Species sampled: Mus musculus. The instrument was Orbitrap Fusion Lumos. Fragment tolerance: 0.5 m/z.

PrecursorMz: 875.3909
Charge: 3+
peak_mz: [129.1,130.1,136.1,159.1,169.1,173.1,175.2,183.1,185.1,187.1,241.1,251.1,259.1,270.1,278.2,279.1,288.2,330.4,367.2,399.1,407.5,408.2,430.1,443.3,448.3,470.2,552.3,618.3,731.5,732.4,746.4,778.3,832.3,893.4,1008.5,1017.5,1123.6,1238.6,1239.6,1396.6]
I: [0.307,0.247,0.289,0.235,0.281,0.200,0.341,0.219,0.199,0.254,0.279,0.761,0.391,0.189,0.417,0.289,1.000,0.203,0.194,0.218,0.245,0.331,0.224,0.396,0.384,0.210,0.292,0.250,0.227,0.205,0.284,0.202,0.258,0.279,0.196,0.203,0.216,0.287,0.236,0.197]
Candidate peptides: {"T[Phospho]PPSTPPATANLSADDDFQNTDLR": "low, 55%", "TPPST[Phospho]PPATANLSADDDFQNTDLR": "very low, 25%", "TPPS[Phospho]TPPATANLSADDDFQNTDLR": "very low, 15%"}
The site of the modification is ambiguous.
Source protein: Deoxynucleoside triphosphate triphosphohydrolase SAMHD1 (Samhd1, Q60710); Position in protein: 52-75; Observed mass: 2623.151 Da
Peaks accounted for for the leading candidate:
- y1, 175.2
- y2, 288.2
- y5, 618.3
- y6, 746.4
- y7, 893.4
- y8, 1008.5
- y9, 1123.6
- y10, 1238.6
- y12, 1396.6
- b3-H3PO4, 278.2
- b8-H3PO4, 731.5
- b9-H3PO4, 832.3
- b11-H3PO4, 1017.5
- a2, 251.1
- y10 isotope, 1239.6